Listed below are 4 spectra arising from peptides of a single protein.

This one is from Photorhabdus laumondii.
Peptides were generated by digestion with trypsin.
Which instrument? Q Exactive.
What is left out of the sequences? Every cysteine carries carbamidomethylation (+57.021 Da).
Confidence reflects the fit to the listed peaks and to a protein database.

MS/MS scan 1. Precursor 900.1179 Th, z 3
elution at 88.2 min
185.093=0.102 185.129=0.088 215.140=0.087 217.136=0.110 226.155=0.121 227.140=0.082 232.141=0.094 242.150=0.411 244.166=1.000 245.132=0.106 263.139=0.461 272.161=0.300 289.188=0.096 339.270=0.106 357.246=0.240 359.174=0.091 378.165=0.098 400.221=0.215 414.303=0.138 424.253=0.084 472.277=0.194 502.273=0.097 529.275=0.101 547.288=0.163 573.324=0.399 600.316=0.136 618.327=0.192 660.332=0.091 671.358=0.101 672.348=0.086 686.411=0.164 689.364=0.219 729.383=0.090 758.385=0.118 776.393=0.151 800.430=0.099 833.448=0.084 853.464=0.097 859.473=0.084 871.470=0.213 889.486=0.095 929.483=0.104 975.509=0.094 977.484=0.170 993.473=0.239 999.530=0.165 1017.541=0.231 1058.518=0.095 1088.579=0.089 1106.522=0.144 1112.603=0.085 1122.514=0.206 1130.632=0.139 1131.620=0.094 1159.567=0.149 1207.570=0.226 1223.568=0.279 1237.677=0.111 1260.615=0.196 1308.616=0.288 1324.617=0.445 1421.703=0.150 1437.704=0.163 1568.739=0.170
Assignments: 185.129: int. AL | 215.140: int. IT | 217.136: int. LM-CO | 226.155: y2-H2O | 227.140: y2-NH3 | 242.150: int. LQ | 244.166: y2 | 245.132: int. LM | 272.161: b3 | 357.246: y3 | 400.221: b4 | 472.277: y4 | 529.275: b5-H2O | 547.288: b5 | 573.324: y5 | 600.316: b6-H2O | 618.327: b6 | 671.358: b7-H2O | 686.411: y6 | 689.364: b7 | 758.385: b8-H2O | 776.393: b8 | 833.448: y7 | 871.470: b9-H2O | 889.486: b9 | 929.483: y8-CH4SO | 993.473: y8 | 999.530: b11-H2O | 1017.541: b11 | 1058.518: y9-CH4SO | 1112.603: b12-H2O | 1122.514: y9 | 1130.632: b12 | 1131.620: b12 isotope | 1159.567: y10-CH4SO | 1223.568: y10 | 1260.615: y11-CH4SO | 1324.617: y11 | 1437.704: y12 | 1568.739: y13
Suggested sequence: SALQFAASIAGLMITTECM(ox)ITDLPK [90%]

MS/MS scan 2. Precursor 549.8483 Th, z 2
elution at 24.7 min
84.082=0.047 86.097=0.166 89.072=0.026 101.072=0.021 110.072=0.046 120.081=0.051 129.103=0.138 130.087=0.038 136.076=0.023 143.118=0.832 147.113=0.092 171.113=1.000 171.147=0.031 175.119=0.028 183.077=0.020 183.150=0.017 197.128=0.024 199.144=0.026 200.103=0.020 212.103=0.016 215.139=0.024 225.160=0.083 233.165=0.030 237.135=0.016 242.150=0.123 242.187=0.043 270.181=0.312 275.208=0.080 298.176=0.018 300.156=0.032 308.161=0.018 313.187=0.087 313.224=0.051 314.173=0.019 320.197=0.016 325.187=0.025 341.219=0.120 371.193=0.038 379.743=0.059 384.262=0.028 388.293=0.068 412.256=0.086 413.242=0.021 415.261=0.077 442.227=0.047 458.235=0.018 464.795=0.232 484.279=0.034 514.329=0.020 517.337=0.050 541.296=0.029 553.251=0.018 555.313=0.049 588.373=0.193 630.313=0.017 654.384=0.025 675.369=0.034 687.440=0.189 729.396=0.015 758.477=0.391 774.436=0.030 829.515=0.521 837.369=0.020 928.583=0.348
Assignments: 84.082: K-NH3 immonium | 86.097: L/I immonium | 129.103: y1-H2O | 130.087: y1-NH3 | 143.118: a2 | 147.113: y1 | 171.113: b2 | 171.147: int. VV-CO | 199.144: int. VV | 242.150: int. VAA | 242.187: a3 | 270.181: b3 | 275.208: y2 | 300.156: int. VAE | 313.187: int. AAVA | 313.224: a4 | 314.173: int. AEL | 341.219: b4 | 371.193: int. AVAE | 379.743: y7++ | 384.262: a5 | 388.293: y3 | 412.256: b5 | 413.242: int. VAEL | 415.261: y8++ | 464.795: y9++ | 514.329: y10++ | 517.337: y4 | 588.373: y5 | 687.440: y6 | 758.477: y7 | 829.515: y8 | 928.583: y9
Suggested sequence: AVVAAVAELKK [99%]

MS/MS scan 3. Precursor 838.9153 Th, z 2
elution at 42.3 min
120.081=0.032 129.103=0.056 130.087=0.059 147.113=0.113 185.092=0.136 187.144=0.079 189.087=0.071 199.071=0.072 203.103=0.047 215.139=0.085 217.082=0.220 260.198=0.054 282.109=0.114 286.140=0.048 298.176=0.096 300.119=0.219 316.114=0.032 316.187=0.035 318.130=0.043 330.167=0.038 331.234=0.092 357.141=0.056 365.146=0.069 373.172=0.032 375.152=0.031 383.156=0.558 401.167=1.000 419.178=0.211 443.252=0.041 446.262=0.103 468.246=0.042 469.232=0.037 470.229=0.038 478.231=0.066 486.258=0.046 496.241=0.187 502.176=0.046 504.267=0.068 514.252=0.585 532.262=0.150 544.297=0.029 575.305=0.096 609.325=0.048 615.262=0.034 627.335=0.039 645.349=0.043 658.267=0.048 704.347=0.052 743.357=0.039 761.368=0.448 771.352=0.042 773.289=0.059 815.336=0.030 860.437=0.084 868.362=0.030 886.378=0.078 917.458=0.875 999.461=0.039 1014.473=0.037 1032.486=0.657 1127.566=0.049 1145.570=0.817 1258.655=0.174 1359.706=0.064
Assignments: 129.103: y1-H2O | 130.087: y1-NH3 | 147.113: y1 | 185.092: int. TT-H2O | 187.144: int. TI-CO | 189.087: a2 | 199.071: b2-H2O | 203.103: int. TT | 215.139: int. TI | 217.082: b2 | 260.198: y2 | 286.140: int. IDG | 298.176: int. TTI-H2O | 300.119: b3-H2O | 316.114: int. GEE | 316.187: int. TTI | 318.130: b3 | 331.234: y3 | 401.167: b4-H2O | 419.178: b4 | 443.252: int. TIID | 446.262: y4 | 504.267: a5 | 514.252: b5-H2O | 532.262: b5 | 575.305: y5 | 627.335: b6-H2O | 645.349: b6 | 704.347: y6 | 743.357: y7-H2O | 761.368: y7 | 860.437: y8 | 917.458: y9 | 1014.473: y10-H2O | 1032.486: y10 | 1127.566: y11-H2O | 1145.570: y11 | 1258.655: y12 | 1359.706: y13
Suggested sequence: DTTTIIDGVGEEDAIK [99%]

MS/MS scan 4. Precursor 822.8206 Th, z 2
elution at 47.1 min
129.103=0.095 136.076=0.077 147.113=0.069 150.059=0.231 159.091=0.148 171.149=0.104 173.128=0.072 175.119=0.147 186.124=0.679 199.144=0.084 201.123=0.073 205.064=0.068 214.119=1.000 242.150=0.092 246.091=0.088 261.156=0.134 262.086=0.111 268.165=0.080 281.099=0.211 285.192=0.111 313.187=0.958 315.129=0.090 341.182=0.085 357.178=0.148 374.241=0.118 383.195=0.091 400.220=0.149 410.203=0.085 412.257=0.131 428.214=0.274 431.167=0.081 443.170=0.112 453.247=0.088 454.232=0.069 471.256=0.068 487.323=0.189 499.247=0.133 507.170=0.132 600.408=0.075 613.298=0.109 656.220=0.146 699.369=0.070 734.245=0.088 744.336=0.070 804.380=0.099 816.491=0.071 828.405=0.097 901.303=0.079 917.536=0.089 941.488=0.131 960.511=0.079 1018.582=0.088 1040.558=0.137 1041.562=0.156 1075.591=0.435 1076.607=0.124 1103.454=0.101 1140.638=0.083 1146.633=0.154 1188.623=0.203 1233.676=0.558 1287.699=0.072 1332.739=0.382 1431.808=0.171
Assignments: 150.059: y1 | 281.099: y2 | 357.178: b4 | 400.220: a5 | 410.203: b5-H2O | 428.214: b5 | 471.256: a6 | 499.247: b6 | 613.298: b8 | 656.220: y7 | 744.336: b9 | 901.303: y10 | 1103.454: b14
Suggested sequence: ADLGAAGGMGGMGGM(ox)GGMM [95%]

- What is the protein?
  Chaperonin GroEL (groEL, Q7MAZ7).

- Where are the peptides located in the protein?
  AVVAAVAELKK (123-133), DTTTIIDGVGEEDAIK (328-343), SALQFAASIAGLMITTECMITDLPK (502-526), ADLGAAGGMGGMGGMGGMM (530-548).

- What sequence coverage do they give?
  Sequence coverage is 13% (71 of 548 residues).